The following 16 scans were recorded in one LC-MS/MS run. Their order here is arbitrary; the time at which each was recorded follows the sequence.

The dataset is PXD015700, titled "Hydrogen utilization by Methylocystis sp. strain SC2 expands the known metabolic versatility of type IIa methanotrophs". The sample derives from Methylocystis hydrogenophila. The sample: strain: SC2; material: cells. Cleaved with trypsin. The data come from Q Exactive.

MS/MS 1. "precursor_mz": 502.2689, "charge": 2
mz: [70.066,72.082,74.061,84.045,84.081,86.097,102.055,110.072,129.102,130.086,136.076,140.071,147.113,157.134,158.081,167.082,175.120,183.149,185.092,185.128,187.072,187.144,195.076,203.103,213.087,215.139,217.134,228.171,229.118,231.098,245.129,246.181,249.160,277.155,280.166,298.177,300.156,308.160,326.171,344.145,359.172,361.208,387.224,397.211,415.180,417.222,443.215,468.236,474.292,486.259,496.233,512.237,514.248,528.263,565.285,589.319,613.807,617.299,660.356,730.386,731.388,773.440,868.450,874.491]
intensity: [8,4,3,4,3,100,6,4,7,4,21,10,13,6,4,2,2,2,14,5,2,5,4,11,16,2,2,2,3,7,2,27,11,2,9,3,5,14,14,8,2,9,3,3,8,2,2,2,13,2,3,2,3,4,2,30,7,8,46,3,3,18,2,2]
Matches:
#1 ETLADIDVK - 0.99
Annotation: Imm-V 72.082, Imm-T 74.061, Imm-E-H2O 84.045, Imm-K-NH3 84.081, Imm-L/I 86.097, a1 102.055, y1-H2O 129.102, y1-NH3 130.086, y1 147.113, internal-LA-CO 157.134, internal-LA 185.128, internal-AD 187.072, internal-TL-CO 187.144, a2 203.103, b2-H2O 213.087, internal-TL 215.139, y2-H2O 228.171, internal-DI 229.118, b2 231.098, y2 246.181, internal-LAD 300.156, b3-H2O 326.171, internal-DID 344.145, y3 361.208, y7²⁺ 387.224, b4-H2O 397.211, internal-ADID 415.180, internal-DIDV 443.215, y4 474.292, b5-H2O 512.237, y5 589.319, y6 660.356, y7 773.440, y8 874.491
RT (min): 52.7

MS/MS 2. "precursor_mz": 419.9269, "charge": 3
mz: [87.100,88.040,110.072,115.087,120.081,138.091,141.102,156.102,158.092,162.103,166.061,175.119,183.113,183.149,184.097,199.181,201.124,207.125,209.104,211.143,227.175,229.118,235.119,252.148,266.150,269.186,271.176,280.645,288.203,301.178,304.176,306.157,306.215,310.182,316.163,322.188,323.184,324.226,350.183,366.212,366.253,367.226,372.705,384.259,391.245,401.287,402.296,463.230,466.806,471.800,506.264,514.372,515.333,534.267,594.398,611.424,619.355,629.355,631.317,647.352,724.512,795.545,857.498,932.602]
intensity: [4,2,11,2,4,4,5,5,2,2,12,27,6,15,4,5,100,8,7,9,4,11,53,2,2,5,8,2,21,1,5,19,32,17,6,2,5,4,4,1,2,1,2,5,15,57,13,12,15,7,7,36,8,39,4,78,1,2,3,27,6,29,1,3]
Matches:
#1 DLPHAIPLLLR - 0.99
Annotation: a1 88.040, Imm-H 110.072, y1-NH3 158.092, y1 175.119, internal-LP-CO 183.149, internal-LL-CO 199.181, a2 201.124, internal-PH-CO 207.125, internal-HA 209.104, internal-LP 211.143, internal-LL 227.175, b2 229.118, internal-PH 235.119, y2-NH3 271.176, y2 288.203, internal-PHA 306.157, y5²⁺ 306.215, internal-HAI 322.188, internal-IPL 324.226, b7²⁺ 372.705, y3-NH3 384.259, y3 401.287, b4 463.230, y8²⁺ 466.806, y4 514.372, y9²⁺ 515.333, b5 534.267, y5-NH3 594.398, y5 611.424, a6 619.355, b6 647.352, y6 724.512, y7 795.545, y8 932.602
RT (min): 91.7

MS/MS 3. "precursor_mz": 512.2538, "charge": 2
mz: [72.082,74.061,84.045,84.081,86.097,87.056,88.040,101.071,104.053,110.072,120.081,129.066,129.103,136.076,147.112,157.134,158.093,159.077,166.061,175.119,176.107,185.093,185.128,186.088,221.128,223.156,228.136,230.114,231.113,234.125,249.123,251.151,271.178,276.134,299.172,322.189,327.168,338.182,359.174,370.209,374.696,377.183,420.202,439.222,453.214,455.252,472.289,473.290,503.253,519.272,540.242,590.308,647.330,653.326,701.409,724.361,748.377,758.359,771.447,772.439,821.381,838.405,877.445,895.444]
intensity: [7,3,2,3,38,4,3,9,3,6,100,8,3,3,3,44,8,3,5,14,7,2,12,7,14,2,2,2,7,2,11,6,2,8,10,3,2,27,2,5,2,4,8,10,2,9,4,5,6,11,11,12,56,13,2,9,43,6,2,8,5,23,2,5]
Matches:
#1 GAFTGAVNMR - 0.99
Annotation: Imm-V 72.082, Imm-T 74.061, Imm-N 87.056, a2 101.071, Imm-M 104.053, Imm-F 120.081, b2 129.066, y1-NH3 158.093, internal-TG 159.077, y1 175.119, internal-FT-CO 221.128, internal-GAV 228.136, internal-TGA 230.114, internal-FT-H2O 231.113, internal-FT 249.123, b3 276.134, b4-H2O 359.174, y7²⁺ 374.696, b4 377.183, y3 420.202, y8-H2O²⁺ 439.222, p-H2O²⁺ 503.253, y4 519.272, y5 590.308, y6 647.330, y7 748.377, y8 895.444
RT (min): 44.1

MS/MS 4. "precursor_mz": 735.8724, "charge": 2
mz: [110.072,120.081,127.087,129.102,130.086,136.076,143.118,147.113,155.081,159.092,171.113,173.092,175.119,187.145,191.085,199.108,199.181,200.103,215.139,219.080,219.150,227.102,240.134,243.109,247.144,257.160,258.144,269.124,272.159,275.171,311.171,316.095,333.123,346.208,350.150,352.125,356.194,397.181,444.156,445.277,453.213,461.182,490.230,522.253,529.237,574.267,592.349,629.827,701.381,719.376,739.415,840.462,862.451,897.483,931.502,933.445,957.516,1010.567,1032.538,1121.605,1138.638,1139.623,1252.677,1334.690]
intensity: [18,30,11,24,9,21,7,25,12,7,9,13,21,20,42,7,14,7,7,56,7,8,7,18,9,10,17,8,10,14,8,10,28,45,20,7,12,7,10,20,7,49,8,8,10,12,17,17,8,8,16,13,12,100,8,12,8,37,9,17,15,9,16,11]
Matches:
#1 M(+15.99)ANQIGTFFVAQK - 0.99
Annotation: Imm-F 120.081, y1-H2O 129.102, y1-NH3 130.086, internal-IG-CO 143.118, y1 147.113, b2-CH4SO 155.081, internal-IG 171.113, a2 191.085, internal-AQ 200.103, b2 219.080, internal-FV-CO 219.150, internal-NQ 243.109, internal-FV 247.144, y2-H2O 257.160, y2-NH3 258.144, b3-CH4SO 269.124, internal-IGT 272.159, y2 275.171, b3-NH3 316.095, b3 333.123, y3 346.208, internal-NQI 356.194, b4-CH4SO 397.181, b4-NH3 444.156, y4 445.277, internal-GTFF 453.213, b4 461.182, b5 574.267, y5 592.349, y6 739.415, y7 840.462, y8 897.483, y9 1010.567, y10-NH3 1121.605, y11 1252.677
RT (min): 69.6

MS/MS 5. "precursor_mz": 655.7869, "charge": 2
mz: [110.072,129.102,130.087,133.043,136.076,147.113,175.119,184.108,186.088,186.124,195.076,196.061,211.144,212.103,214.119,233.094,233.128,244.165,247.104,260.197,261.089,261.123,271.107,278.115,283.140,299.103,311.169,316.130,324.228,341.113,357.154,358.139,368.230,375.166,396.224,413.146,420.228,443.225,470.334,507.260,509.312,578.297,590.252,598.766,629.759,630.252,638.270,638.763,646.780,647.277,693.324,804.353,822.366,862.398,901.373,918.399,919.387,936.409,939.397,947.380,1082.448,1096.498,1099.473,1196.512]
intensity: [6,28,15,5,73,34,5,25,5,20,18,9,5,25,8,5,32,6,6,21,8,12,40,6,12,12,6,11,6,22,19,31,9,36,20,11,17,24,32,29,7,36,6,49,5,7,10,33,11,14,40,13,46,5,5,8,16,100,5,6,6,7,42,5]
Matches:
#1 NPYNEDASC(+57.02)LK - 0.99
Annotation: y1-H2O 129.102, y1-NH3 130.087, Imm-C(cam) 133.043, Imm-Y 136.076, y1 147.113, a2 184.108, b2-NH3 195.076, b2 212.103, internal-PY-CO 233.128, y2 260.197, internal-PY 261.123, internal-YN 278.115, b3-H2O 357.154, b3-NH3 358.139, b3 375.166, y3 420.228, y4 507.260, y5 578.297, y10-NH3²⁺ 590.252, y10²⁺ 598.766, p-H2O²⁺ 646.780, p-NH3²⁺ 647.277, y6 693.324, y7-H2O 804.353, y7 822.366, y8-H2O 918.399, y8-NH3 919.387, y8 936.409, y9-NH3 1082.448, y9 1099.473
RT (min): 31.1

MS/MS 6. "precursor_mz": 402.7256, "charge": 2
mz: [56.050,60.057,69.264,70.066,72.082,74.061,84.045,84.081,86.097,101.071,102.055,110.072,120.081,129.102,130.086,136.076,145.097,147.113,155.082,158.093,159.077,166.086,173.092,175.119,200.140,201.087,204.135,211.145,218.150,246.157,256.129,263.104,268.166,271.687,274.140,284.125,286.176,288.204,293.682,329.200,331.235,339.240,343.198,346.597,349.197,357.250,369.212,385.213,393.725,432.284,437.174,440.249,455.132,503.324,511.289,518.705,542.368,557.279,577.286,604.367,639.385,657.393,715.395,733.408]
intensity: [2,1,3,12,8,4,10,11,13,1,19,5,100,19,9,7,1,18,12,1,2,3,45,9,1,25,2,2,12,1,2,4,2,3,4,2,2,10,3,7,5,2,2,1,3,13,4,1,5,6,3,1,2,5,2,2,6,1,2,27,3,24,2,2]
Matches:
#1 AETATLAK - 0.99
Annotation: Imm-T 74.061, Imm-E-H2O 84.045, Imm-K-NH3 84.081, Imm-L/I 86.097, Imm-E 102.055, y1-H2O 129.102, y1-NH3 130.086, y1 147.113, a2 173.092, y2-H2O 200.140, b2 201.087, y2 218.150, internal-ATL-H2O 268.166, a3 274.140, b3-H2O 284.125, internal-ATL 286.176, y6-H2O²⁺ 293.682, y3 331.235, p-H2O²⁺ 393.725, y4 432.284, y5 503.324, y6 604.367, y7-H2O 715.395, y7 733.408
RT (min): 15.8

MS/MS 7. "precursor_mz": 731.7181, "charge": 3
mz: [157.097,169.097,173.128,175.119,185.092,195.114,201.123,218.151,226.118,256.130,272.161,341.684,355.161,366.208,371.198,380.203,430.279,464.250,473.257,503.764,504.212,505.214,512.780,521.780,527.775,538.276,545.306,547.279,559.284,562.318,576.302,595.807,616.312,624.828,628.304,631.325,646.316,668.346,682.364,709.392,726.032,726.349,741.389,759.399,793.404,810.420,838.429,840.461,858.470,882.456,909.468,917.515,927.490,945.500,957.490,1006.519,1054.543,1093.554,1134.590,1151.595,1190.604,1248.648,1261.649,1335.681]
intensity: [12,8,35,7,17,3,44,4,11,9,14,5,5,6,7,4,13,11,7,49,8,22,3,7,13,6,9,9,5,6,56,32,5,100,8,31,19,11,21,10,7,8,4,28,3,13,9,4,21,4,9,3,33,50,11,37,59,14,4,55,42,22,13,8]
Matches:
#1 KGSTGQSIVSPPPFQHDLAAR - 0.99
Annotation: internal-SP-CO 157.097, b2-NH3 169.097, internal-SI-CO 173.128, y1 175.119, internal-SP 185.092, internal-PP 195.114, internal-SI 201.123, b3-NH3 256.130, y6²⁺ 341.684, b8-H2O²⁺ 371.198, b8²⁺ 380.203, y4 430.279, b10-H2O²⁺ 464.250, b10²⁺ 473.257, b11-H2O²⁺ 512.780, b11²⁺ 521.780, y9²⁺ 527.775, y5 545.306, b6 559.284, y10²⁺ 576.302, y11-NH3²⁺ 616.312, y11²⁺ 624.828, b7-H2O 628.304, b7 646.316, y12²⁺ 668.346, y6 682.364, b8-H2O 741.389, b8 759.399, y7 810.420, b9-H2O 840.461, b9 858.470, b10-H2O 927.490, b10 945.500, y8 957.490, y9 1054.543, y10 1151.595, y11 1248.648, y12 1335.681
RT (min): 55.5

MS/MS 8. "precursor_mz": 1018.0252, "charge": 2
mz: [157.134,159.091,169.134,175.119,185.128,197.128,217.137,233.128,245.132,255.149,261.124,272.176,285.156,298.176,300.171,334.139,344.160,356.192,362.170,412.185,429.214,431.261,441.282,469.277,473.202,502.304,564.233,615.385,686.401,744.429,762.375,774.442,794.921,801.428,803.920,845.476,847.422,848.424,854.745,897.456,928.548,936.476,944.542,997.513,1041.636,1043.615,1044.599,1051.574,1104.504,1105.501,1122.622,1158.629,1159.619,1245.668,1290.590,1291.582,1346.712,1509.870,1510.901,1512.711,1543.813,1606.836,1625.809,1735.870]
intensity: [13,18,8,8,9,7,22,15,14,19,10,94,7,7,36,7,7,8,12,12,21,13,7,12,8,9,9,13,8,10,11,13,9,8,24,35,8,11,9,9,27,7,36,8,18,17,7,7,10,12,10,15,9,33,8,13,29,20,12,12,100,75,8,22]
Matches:
#1 WIEPYTSDVVTELAGAGVK - 0.99
Annotation: internal-LA-CO 157.134, Imm-W 159.091, internal-LA 185.128, internal-PY-CO 233.128, internal-PY 261.124, a2 272.176, internal-GAGV 285.156, b2 300.171, internal-PYT-H2O 344.160, internal-PYT 362.170, b3 429.214, y5 431.261, y6 502.304, internal-PYTSD 564.233, y7 615.385, y8 744.429, y16-H2O²⁺ 794.921, y16²⁺ 803.920, y9 845.476, y10 944.542, y11 1043.615, y12 1158.629, y13 1245.668, y14 1346.712, y16 1606.836, y17 1735.870
RT (min): 101.1

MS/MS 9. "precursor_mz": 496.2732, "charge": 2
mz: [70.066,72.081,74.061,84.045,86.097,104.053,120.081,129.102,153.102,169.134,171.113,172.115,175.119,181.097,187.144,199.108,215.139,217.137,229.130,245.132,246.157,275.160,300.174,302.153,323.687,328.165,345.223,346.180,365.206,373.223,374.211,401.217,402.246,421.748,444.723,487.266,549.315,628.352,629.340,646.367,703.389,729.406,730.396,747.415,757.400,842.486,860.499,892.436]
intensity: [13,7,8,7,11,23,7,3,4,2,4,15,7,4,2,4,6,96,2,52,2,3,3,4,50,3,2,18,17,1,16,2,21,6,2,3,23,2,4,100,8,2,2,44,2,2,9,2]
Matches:
#1 MLTPFGVAR - 0.99
Annotation: Imm-P 70.066, Imm-V 72.081, Imm-T 74.061, Imm-L/I 86.097, Imm-M 104.053, Imm-F 120.081, internal-VA 171.113, y1 175.119, internal-TP-H2O 181.097, internal-LT-CO 187.144, internal-TP 199.108, internal-LT 215.139, a2 217.137, y2-NH3 229.130, b2 245.132, y2 246.157, y5²⁺ 275.160, y6²⁺ 323.687, b3-H2O 328.165, y3 345.223, b3 346.180, y7-H2O²⁺ 365.206, y7²⁺ 374.211, internal-PFGV 401.217, y4 402.246, y8-H2O²⁺ 421.748, p-H2O²⁺ 487.266, y5 549.315, y6-NH3 629.340, y6 646.367, y7-H2O 729.406, y7 747.415, y8-H2O 842.486, y8 860.499
RT (min): 68.3

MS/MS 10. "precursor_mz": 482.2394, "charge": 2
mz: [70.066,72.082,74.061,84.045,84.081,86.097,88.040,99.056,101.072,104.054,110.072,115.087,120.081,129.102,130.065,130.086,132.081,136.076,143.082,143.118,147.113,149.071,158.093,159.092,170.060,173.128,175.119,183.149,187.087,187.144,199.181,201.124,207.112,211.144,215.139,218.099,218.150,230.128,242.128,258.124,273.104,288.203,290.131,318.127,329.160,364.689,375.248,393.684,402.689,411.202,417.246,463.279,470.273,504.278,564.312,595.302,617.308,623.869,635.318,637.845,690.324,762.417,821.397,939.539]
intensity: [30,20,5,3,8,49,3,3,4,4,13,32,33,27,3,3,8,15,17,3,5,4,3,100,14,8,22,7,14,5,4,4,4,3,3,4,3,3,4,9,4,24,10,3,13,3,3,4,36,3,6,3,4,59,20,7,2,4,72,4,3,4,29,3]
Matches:
#1 AAWMSEIR - 0.99
Annotation: Imm-E-H2O 84.045, Imm-L/I 86.097, Imm-M 104.054, a2 115.087, b2 143.082, y1-NH3 158.093, Imm-W 159.092, y1 175.119, internal-AW-CO 230.128, internal-AW 258.124, y2 288.203, internal-WM-CO 290.131, internal-WM 318.127, b3 329.160, y6-NH3²⁺ 402.689, y6²⁺ 411.202, y3 417.246, y4 504.278, y5-H2O 617.308, y5 635.318, y6 821.397
RT (min): 57.3

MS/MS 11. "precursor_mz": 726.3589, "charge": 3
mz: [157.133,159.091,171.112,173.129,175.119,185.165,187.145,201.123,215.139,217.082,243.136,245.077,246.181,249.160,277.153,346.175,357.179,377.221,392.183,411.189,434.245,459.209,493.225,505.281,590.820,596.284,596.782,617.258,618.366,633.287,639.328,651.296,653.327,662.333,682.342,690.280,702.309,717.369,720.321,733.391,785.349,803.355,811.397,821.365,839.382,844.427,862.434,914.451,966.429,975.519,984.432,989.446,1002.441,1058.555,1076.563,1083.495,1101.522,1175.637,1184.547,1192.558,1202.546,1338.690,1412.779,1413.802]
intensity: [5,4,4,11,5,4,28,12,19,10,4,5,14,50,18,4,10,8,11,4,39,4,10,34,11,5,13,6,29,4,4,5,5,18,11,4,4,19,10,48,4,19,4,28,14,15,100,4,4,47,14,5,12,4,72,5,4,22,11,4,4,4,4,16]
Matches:
#1 LYDTGTSTYVTLEDLAGMVK - 0.99
Annotation: internal-VT-CO 173.129, internal-TL-CO 187.145, internal-VT 201.123, internal-TL 215.139, internal-DT 217.082, internal-LE 243.136, internal-ED 245.077, y2 246.181, a2 249.160, b2 277.153, internal-DLAG 357.179, y3 377.221, b3 392.183, y4 434.245, internal-TLED 459.209, b4 493.225, y5 505.281, y6 618.366, b6-H2O 633.287, b6 651.296, b7-H2O 720.321, y7 733.391, b8-H2O 821.365, b8 839.382, y8-H2O 844.427, y8 862.434, y9 975.519, b9-H2O 984.432, b9 1002.441, y10-H2O 1058.555, y10 1076.563, b10-H2O 1083.495, b10 1101.522, y11 1175.637, b11-H2O 1184.547, b11 1202.546, y12 1338.690
RT (min): 111.8

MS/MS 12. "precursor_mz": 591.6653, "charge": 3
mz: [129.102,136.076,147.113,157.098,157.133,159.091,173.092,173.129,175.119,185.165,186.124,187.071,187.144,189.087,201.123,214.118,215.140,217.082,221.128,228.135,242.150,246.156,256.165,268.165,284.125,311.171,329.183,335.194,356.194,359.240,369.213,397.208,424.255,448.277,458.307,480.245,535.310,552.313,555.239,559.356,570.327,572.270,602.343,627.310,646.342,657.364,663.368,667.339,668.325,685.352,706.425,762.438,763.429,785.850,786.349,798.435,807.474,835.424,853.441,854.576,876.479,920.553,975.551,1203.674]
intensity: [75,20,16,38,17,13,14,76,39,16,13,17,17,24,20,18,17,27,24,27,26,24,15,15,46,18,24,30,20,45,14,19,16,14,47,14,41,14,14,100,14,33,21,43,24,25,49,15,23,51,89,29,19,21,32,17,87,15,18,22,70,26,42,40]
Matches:
#1 GVATLQPGEITFTVLAR - 0.99
Annotation: a2 129.102, b2 157.098, internal-AT 173.092, internal-TV-CO 173.129, y1 175.119, internal-GE 187.071, internal-TL-CO 187.144, internal-TV 201.123, internal-TL 215.140, b3 228.135, internal-LQ 242.150, y2 246.156, internal-PGE 284.125, b4-H2O 311.171, b4 329.183, y3 359.240, internal-PGEI 397.208, b5-H2O 424.255, y4 458.307, b6-H2O 552.313, y5 559.356, b6 570.327, y11²⁺ 602.343, y12-H2O²⁺ 657.364, y6 706.425, y7 807.474, b9-H2O 835.424, b9 853.441, y8 920.553, y11 1203.674
RT (min): 98.4

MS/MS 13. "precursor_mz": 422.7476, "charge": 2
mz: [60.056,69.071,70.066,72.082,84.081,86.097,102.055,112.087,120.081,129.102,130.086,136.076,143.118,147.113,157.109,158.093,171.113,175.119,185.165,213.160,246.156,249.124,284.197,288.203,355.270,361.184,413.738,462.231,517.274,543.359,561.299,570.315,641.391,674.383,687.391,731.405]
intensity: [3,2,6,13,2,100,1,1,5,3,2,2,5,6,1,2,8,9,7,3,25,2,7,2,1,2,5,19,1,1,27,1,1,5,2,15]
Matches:
#1 LGIVTDAR - 0.99
Annotation: Imm-V 72.082, Imm-L/I 86.097, Imm-R-NH3 112.087, a2 143.118, y1-H2O 157.109, y1-NH3 158.093, b2 171.113, y1 175.119, internal-IV-CO 185.165, internal-IV 213.160, y2 246.156, b3 284.197, y3 361.184, p-H2O²⁺ 413.738, y4 462.231, y5 561.299, y6 674.383, y7 731.405
RT (min): 38.5

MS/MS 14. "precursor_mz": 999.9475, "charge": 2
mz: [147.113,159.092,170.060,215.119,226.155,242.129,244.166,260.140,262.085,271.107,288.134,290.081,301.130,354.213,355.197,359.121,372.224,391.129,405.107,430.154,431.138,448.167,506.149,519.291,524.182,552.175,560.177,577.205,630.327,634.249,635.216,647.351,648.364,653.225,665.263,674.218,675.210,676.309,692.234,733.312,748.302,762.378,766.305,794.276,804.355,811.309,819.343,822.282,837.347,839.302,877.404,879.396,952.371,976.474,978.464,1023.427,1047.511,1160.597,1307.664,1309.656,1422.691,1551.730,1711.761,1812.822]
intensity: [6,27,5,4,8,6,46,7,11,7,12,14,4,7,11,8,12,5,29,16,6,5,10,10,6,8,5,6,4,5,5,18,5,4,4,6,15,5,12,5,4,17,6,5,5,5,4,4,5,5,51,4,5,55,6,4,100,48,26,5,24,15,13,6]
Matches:
#1 WTC(+57.02)EDFLAVDDQFQPK - 0.99
Annotation: y1 147.113, Imm-W 159.092, y2-H2O 226.155, y2 244.166, a2 260.140, internal-TC(+57.02) 262.085, b2 288.134, internal-C(+57.02)E 290.081, y3-H2O 354.213, y3-NH3 355.197, internal-DDQ 359.121, y3 372.224, internal-TC(+57.02)E 391.129, internal-C(+57.02)ED 405.107, b3-H2O 430.154, b3 448.167, y4 519.291, internal-C(+57.02)EDF 552.175, b4 577.205, y5-NH3 630.327, y5 647.351, b5-H2O 674.218, b5 692.234, y6 762.378, a6 811.309, b6 839.302, y7 877.404, y8 976.474, b8 1023.427, y9 1047.511, y10 1160.597, y11 1307.664, y12 1422.691, y13 1551.730, y14 1711.761, y15 1812.822
RT (min): 90.0

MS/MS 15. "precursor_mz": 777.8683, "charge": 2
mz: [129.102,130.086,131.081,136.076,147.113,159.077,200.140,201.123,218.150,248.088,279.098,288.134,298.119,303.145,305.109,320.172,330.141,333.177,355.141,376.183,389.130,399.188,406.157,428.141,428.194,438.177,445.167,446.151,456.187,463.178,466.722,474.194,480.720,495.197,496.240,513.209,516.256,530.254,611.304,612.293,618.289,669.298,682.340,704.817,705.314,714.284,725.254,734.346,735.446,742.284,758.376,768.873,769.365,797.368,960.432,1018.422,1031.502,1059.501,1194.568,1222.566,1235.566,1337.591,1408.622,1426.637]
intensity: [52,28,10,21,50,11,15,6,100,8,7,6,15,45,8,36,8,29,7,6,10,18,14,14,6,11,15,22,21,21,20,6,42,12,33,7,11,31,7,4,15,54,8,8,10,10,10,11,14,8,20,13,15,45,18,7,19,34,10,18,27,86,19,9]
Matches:
#1 YRPGHADYVYDAK - 0.99
Annotation: y1-H2O 129.102, y1-NH3 130.086, Imm-Y 136.076, y1 147.113, y2-H2O 200.140, y2-NH3 201.123, y2 218.150, internal-DY 279.098, b2-NH3 303.145, b2 320.172, y3 333.177, b7²⁺ 399.188, y7-H2O²⁺ 428.194, b8²⁺ 480.720, y4 496.240, b9²⁺ 530.254, b5 611.304, y11²⁺ 618.289, b11²⁺ 669.298, b6 682.340, b12²⁺ 704.817, b12²⁺+i 705.314, y6 758.376, b7 797.368, b8 960.432, a9 1031.502, b9 1059.501, a10 1194.568, b10 1222.566, y11 1235.566, b11 1337.591, b12 1408.622
RT (min): 26.4

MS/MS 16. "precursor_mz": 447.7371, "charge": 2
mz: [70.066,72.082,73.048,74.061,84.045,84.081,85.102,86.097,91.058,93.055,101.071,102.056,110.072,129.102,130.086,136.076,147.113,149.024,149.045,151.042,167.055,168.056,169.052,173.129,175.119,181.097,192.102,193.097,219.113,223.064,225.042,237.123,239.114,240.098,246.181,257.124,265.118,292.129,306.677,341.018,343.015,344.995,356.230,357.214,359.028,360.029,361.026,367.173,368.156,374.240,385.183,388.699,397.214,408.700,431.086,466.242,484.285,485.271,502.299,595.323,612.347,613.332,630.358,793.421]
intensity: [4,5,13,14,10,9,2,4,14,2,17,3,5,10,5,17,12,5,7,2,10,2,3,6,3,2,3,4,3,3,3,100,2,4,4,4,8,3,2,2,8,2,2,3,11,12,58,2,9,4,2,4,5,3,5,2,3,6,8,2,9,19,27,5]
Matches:
#1 TYQQQVK - 0.99
Annotation: Imm-V 72.082, a1 74.061, Imm-Q-NH3 84.045, Imm-K-NH3 84.081, Imm-Q 101.071, y1-H2O 129.102, y1-NH3 130.086, Imm-Y 136.076, y1 147.113, a2 237.123, y2 246.181, internal-QQ 257.124, b2 265.118, internal-YQ 292.129, y3-H2O 356.230, y3-NH3 357.214, y3 374.240, internal-QQQ 385.183, y6-NH3²⁺ 388.699, y6²⁺ 397.214, y4-H2O 484.285, y4-NH3 485.271, y4 502.299, y5-NH3 613.332, y5 630.358, y6 793.421
RT (min): 11.4